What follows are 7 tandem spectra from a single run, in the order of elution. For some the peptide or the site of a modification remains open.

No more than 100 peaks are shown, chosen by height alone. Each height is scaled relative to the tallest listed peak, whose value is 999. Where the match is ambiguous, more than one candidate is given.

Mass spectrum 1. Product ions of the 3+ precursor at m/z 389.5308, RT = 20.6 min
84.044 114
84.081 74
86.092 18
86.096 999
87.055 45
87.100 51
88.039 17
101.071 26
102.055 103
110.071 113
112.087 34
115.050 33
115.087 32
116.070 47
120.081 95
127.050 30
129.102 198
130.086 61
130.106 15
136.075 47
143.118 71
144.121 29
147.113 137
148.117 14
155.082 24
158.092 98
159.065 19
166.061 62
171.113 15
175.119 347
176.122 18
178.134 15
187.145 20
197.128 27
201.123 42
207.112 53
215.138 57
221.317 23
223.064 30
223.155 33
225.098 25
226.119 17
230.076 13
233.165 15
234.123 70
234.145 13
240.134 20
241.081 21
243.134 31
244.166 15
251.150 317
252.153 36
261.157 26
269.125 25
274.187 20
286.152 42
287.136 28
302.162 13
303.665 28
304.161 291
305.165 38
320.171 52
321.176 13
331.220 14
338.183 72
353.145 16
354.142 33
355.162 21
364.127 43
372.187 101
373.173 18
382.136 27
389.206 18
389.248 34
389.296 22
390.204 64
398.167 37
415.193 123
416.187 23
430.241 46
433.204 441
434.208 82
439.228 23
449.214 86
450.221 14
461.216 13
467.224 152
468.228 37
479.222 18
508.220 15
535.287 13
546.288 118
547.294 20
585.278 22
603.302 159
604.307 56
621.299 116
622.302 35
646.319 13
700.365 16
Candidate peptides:
  LHSEPGLEER 0.99
Formula: C49H79N15O18; Calculated mass: 1165.5728 Da; Explained intensity: 65%; Measured neutral mass: 1165.571 Da
What each peak is:
84.044  E-H2O immonium
86.096  L/I immonium
87.100  L/I immonium M+1
102.055  E immonium
110.071  H immonium
112.087  R-NH3 immonium
143.118  internal GL-CO
155.082  internal PG
158.092  y1-NH3+
171.113  internal GL
175.119  y1+
176.122  y1+ M+1
215.138  internal LE-CO
223.155  a2+
225.098  internal HS
243.134  internal LE
251.150  b2+
252.153  b2+ M+1
286.152  y2-H2O+
287.136  y2-NH3+
304.161  y2+
305.165  y2+ M+1
320.171  b3-H2O+
321.176  b3-H2O+ M+1
338.183  b3+
354.142  internal HSE
415.193  y3-H2O+
433.204  y3+
434.208  y3+ M+1
439.228  a4+
449.214  b4-H2O+
450.221  b4-H2O+ M+1
467.224  b4+
468.228  b4+ M+1
546.288  y4+
547.294  y4+ M+1
621.299  b6+
622.302  b6+ M+1
700.365  y6+

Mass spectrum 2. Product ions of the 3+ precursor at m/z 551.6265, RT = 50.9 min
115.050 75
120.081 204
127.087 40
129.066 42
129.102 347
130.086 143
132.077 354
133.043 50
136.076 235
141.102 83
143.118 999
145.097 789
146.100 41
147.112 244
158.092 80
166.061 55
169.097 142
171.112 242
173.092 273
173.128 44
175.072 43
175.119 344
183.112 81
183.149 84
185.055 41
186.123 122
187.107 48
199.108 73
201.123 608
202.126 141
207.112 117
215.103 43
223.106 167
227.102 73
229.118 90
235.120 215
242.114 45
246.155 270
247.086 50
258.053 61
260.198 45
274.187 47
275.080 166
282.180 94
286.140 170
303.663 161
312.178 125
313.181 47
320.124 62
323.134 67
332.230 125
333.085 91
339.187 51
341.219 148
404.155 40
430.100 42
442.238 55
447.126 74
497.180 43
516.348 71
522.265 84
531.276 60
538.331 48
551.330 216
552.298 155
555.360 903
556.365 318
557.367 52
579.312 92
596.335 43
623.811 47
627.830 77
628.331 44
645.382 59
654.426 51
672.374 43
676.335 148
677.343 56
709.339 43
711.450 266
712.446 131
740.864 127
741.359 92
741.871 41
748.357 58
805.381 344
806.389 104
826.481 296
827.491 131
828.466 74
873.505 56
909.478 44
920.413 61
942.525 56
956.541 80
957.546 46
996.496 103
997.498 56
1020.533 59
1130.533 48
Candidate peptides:
  AVDIPHM[Oxidation]DIEALK[Carbamidomethyl]K 0.75
Measured neutral mass: 1651.858 Da
What each peak is:
129.102  y1-H2O+
130.086  y1-NH3+
143.118  a2+
147.112  y1+
171.112  b2+
286.140  b3+
332.230  y2+
516.348  y4+
579.312  y9++
627.830  y10++
628.331  y10++ M+1
645.382  y5+
873.505  y7+
956.541  y8-CH4SO+
957.546  y8-CH4SO+ M+1
1020.533  y8+

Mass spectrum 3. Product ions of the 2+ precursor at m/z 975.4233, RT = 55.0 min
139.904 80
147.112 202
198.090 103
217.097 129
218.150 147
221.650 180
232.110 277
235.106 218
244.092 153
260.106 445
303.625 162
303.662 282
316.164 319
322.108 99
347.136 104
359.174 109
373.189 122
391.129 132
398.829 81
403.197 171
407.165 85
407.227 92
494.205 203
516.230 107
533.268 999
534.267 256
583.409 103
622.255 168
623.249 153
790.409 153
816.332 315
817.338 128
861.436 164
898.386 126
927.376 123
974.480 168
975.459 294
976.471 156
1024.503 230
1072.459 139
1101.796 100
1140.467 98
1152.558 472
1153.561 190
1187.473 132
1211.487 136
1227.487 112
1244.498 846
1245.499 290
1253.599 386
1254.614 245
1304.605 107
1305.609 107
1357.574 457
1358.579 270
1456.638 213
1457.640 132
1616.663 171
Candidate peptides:
  FSVC[Carbamidomethyl]VLGDQQH[Carbamidomethyl]C[Carbamidomethyl]DEAK 0.75
Measured neutral mass: 1948.832 Da
What each peak is:
147.112  y1+
217.097  b2-H2O+
218.150  y2+
235.106  b2+
316.164  b3-H2O+
347.136  internal SVC[Carbamidomethyl]
359.174  internal VC[Carbamidomethyl]V
373.189  internal C[Carbamidomethyl]VL
494.205  b4+
622.255  y5+
816.332  y6+
817.338  y6+ M+1
927.376  y7-NH3+
1072.459  y8+
1187.473  y9+
1227.487  y10-NH3+
1244.498  y10+
1245.499  y10+ M+1
1357.574  y11+
1358.579  y11+ M+1
1456.638  y12+
1457.640  y12+ M+1
1616.663  y13+

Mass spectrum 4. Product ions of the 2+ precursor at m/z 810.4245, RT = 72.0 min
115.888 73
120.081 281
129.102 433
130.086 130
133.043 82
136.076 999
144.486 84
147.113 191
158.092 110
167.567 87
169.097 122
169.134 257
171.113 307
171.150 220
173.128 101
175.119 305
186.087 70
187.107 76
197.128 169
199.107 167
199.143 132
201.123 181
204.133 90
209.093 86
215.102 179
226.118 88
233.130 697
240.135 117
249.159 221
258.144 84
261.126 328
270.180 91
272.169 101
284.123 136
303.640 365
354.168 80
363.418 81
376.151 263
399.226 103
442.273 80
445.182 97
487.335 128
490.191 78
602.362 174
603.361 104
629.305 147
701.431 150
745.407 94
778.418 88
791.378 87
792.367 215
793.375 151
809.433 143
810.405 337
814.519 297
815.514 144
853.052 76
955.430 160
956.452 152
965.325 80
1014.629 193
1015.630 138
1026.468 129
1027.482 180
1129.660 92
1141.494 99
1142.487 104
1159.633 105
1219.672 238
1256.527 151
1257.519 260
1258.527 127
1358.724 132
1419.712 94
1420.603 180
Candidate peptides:
  M[Oxidation]LDNDSILVDAIRK picked at isotope +1 0.99
Formula: C68H119N19O24S; Calculated mass: 1617.8396 Da; Explained intensity: 29%; Measured neutral mass: 1618.834 Da (M+1 peak)
What each peak is:
129.102  y1-H2O+
130.086  y1-NH3+
147.113  y1+
197.128  b2-CH4SO+
233.130  a2+
261.126  b2+
376.151  b3+
399.226  internal LVDA
487.335  y4+
490.191  b4+
602.362  y5+
603.361  y5+ M+1
701.431  y6+
814.519  y7+
1014.629  y9+
1015.630  y9+ M+1
1129.660  y10+
1358.724  y12+

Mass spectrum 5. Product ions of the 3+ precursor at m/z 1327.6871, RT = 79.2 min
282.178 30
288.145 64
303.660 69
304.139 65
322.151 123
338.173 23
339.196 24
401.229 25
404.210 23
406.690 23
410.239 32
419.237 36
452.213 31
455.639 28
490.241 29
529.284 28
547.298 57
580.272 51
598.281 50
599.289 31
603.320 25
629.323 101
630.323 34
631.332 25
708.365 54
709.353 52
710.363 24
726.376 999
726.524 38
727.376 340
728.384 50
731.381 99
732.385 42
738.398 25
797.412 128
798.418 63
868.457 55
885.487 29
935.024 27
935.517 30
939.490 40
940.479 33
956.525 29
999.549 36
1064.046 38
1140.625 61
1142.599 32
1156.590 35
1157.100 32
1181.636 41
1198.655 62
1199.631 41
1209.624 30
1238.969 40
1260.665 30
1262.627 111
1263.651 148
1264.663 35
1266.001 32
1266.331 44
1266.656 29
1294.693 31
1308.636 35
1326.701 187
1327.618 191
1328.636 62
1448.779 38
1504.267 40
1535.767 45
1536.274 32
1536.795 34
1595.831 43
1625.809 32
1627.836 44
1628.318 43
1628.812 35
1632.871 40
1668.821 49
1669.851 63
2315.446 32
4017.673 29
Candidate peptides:
  SPHPAIQPLQAPQPAVHVQGQ[Deamidated]EPLTASM[Oxidation]LAAAPPQEQK picked at isotope +1 0.35
  SPHPAIQPLQAPQPAVHVQ[Deamidated]GQEPLTASM[Oxidation]LAAAPPQEQK picked at isotope +1 0.35
  SPHPAIQPLQAPQPAVHVQGQEPLTASM[Oxidation]LAAAPPQEQK picked at isotope +2 0.15
Either deamidation, or the instrument picked a heavier isotope.
Measured neutral mass: 3980.039 Da (M+1 peak)
What each peak is, taking the likeliest candidate:
304.139  b3-H2O+
322.151  b3+
404.210  y3+
410.239  internal PAIQ
419.237  internal HPAI
452.213  internal PPQE
490.241  b5+
580.272  internal PPQEQ
603.320  b6+
629.323  y5+
630.323  y5+ M+1
631.332  y5+ M+2
708.365  y6-H2O+
709.353  y6-NH3+
726.376  y6+
727.376  y6+ M+1
728.384  y6+ M+2
731.381  b7+
732.385  b7+ M+1
797.412  y7+
798.418  y7+ M+1
868.457  y8+
885.487  b17++
935.024  b18++
939.490  y9+
1140.625  b11+
1156.590  b22++
1157.100  b22++ M+1
1199.631  y11+
1627.836  b32++
1632.871  b16+

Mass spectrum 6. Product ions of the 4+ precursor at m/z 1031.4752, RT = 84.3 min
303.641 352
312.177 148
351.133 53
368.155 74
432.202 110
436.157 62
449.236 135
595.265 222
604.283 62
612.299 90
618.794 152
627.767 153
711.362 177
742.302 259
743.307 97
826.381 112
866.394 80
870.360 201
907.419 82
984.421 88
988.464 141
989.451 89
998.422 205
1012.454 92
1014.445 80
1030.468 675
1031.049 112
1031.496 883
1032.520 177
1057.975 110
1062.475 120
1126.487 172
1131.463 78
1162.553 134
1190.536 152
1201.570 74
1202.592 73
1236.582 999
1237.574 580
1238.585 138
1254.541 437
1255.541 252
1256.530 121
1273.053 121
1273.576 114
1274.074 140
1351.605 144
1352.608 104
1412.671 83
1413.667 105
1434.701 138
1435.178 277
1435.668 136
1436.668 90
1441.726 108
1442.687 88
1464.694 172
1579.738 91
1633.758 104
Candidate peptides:
  RGSMYM[Oxidation]QQQQPLLSTQDFNMAADIDPQNADVYHHR picked at isotope +1 0.80
  RGSMYM[Oxidation]QQQQPLLSTQDFN[Deamidated]MAADIDPQNADVYHHR 0.20
Either deamidation, or the instrument picked a heavier isotope.
Measured neutral mass: 4121.872 Da (M+1 peak)
What each peak is, taking the likeliest candidate:
312.177  y2+
432.202  b4+
449.236  y3+
595.265  b5+
612.299  y4+
618.794  y10++
627.767  b10++
711.362  y5+
742.302  b6+
743.307  b6+ M+1
826.381  y6+
870.360  b7+
998.422  b8+
1062.475  b9-CH4SO+
1126.487  b9+
1190.536  b10-CH4SO+
1236.582  y10+
1237.574  y10+ M+1
1238.585  y10+ M+2
1254.541  b10+
1255.541  b10+ M+1
1273.053  y22++
1351.605  b11+
1352.608  b11+ M+1
1434.701  y25++
1436.668  a12+
1464.694  b12+
1579.738  y13+
1633.758  y14-NH3+

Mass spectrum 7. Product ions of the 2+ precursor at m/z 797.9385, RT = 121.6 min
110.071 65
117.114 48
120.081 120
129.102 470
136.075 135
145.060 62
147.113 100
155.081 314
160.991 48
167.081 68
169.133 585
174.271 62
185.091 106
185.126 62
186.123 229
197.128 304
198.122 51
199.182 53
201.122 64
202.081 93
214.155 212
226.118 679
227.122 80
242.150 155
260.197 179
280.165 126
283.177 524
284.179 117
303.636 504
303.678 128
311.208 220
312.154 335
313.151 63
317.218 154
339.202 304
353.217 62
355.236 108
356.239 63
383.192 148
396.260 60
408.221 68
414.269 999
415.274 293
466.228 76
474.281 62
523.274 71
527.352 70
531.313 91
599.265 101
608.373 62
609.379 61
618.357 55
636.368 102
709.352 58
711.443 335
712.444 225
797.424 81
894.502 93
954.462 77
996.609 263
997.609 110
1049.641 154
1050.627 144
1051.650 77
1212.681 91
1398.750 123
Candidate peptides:
  PVDATDPAALIAEALK 0.90
Formula: C71H119N17O24; Calculated mass: 1593.8614 Da; Explained intensity: 27%; Measured neutral mass: 1593.862 Da
What each peak is:
129.102  y1-H2O+
147.113  y1+
169.133  a2+
197.128  b2+
260.197  y2+
312.154  b3+
353.217  internal PAAL
383.192  b4+
466.228  b5-H2O+
531.313  y5+
599.265  b6+
996.609  y10+
997.609  y10+ M+1
1212.681  y12+
1398.750  y14+

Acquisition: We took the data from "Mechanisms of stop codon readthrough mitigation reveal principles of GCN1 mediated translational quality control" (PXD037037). Species in the dataset: Caenorhabditis elegans and Homo sapiens. The proteins had been digested by trypsin. Measured on Q Exactive HF (HCD).